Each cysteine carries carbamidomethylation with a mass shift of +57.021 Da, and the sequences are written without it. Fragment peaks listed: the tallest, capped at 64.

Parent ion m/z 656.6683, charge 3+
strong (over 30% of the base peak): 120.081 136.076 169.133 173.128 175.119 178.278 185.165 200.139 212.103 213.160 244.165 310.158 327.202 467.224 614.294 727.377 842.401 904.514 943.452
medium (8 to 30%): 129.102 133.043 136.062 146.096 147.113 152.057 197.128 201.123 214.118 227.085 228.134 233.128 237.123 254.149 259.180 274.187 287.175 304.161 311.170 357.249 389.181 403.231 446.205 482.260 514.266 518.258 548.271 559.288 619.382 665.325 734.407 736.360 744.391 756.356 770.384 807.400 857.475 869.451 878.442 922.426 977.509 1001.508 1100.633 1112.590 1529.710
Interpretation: IVNLGSSK(+226.08)TDLFYER
Estimated confidence: 90%
Modifications: biotinylation on K8
Elemental formula: C88H138N22O27S
Error: +0.4 ppm
Bond coverage: 9 of 14
Protein: PHD finger-like domain-containing protein 5A (Phf5a, P83870)
Species: Mus musculus
Stretches of unproven order: I1-V2, L4-K8
Annotation:
185.17	a2
136.08	Imm-Y
614.29	y4
727.38	y5
943.45	y7
467.22	y3
175.12	y1
842.40	y6
327.20	b3
120.08	Imm-F
213.16	b2
304.16	y2

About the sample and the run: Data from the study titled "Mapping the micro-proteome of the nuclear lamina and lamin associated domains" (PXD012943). Species sampled: Mus musculus. The proteins underwent trypsin digestion. Note that the data were acquired on LTQ Orbitrap with HCD fragmentation.